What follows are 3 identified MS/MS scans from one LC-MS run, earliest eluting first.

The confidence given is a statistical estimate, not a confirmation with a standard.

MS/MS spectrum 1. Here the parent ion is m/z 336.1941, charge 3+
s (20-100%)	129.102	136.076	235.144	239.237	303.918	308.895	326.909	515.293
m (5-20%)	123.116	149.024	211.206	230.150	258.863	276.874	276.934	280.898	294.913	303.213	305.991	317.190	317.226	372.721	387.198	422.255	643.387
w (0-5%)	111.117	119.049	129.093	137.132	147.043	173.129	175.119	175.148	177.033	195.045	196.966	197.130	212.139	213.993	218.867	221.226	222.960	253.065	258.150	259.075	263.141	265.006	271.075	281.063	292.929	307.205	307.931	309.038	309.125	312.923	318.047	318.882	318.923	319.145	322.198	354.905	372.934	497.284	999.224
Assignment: YVTKPDRK
Confidence: almost certain, 99%
Alternative assignments: none
Modified residues: none
Fragment ions: y1-H2O 129.102 | Y immonium 136.076 | a2 235.144 | y4^2 258.150 | b2 263.141 | y2 303.213 | y5^2 322.198 | y6^2 372.721 | y7^2 422.255 | y4-H2O 497.284 | y4 515.293 | y5 643.387

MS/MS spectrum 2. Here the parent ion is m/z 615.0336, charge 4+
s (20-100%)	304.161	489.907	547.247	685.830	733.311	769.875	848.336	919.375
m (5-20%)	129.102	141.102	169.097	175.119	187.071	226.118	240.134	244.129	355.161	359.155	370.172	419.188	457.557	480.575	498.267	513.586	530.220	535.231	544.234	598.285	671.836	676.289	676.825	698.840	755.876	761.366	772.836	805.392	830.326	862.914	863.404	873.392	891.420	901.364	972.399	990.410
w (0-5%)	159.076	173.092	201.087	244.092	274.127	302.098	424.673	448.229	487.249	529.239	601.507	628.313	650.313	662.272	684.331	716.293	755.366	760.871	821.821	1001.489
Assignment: DKDKEAGEKPSGGAPAADGEQDER
Confidence: almost certain, 99%
Alternative assignments: none
Modified residues: none
Fragment ions: int. AP-CO 141.102 | int. GE-CO 159.076 | int. AP 169.097 | int. EA-CO 173.092 | y1 175.119 | int. GE 187.071 | int. EA 201.087 | b2-H2O 226.118 | int. APA 240.134 | int. QD 244.092 | b2 244.129 | y4^2 274.127 | int. DGE 302.098 | y2 304.161 | int. PAAD 355.161 | b3 359.155 | int. PSGGA 370.172 | y3 419.188 | y7^2 424.673 | b14^3 457.557 | b4 487.249 | b15^3 489.907 | b16^3 513.586 | y4-H2O 529.239 | y4-NH3 530.220 | y10-H2O^2 535.231 | y10^2 544.234 | y4 547.247 | b5-H2O 598.285 | b13^2 650.313 | y5 676.289 | b14-H2O^2 676.825 | b14^2 685.830 | y6 733.311 | b16-H2O^2 760.871 | b16-NH3^2 761.366 | b16^2 769.875 | b17^2 805.392 | y7-H2O 830.326 | y7 848.336 | b18^2 862.914 | b8 873.392 | b19^2 891.420 | y8-H2O 901.364 | y8 919.375 | y9-H2O 972.399 | y9 990.410 | b9 1001.489

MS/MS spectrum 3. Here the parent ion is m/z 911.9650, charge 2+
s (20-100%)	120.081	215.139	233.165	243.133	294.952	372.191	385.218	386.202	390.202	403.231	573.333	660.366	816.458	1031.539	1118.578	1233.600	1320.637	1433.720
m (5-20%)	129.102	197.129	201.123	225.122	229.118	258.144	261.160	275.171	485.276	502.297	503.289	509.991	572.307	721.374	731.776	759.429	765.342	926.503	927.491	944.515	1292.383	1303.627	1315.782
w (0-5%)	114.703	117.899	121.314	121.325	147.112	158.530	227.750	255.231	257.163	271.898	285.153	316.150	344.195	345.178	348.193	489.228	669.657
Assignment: EIFISDSSQGVSAVQQK
Confidence: almost certain, 99%
Alternative assignments: none
Modified residues: none
Fragment ions: F immonium 120.081 | y1-H2O 129.102 | y1 147.112 | int. IS 201.123 | a2 215.139 | b2-H2O 225.122 | int. IF-CO 233.165 | b2 243.133 | y2-NH3 258.144 | int. IF 261.160 | y2 275.171 | int. QGV 285.153 | int. ISD 316.150 | int. FIS 348.193 | b3-H2O 372.191 | y3-H2O 385.218 | y3-NH3 386.202 | b3 390.202 | y3 403.231 | b4-H2O 485.276 | y4 502.297 | b4 503.289 | b5-H2O 572.307 | y5 573.333 | y6 660.366 | y7 759.429 | y8 816.458 | y9-H2O 926.503 | y9-NH3 927.491 | y9 944.515 | y10 1031.539 | y11 1118.578 | y12 1233.600 | y13 1320.637 | y14 1433.720

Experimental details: Organism(s): Homo sapiens. Enzymatic digestion was performed using trypsin. Precursors were fragmented using HCD.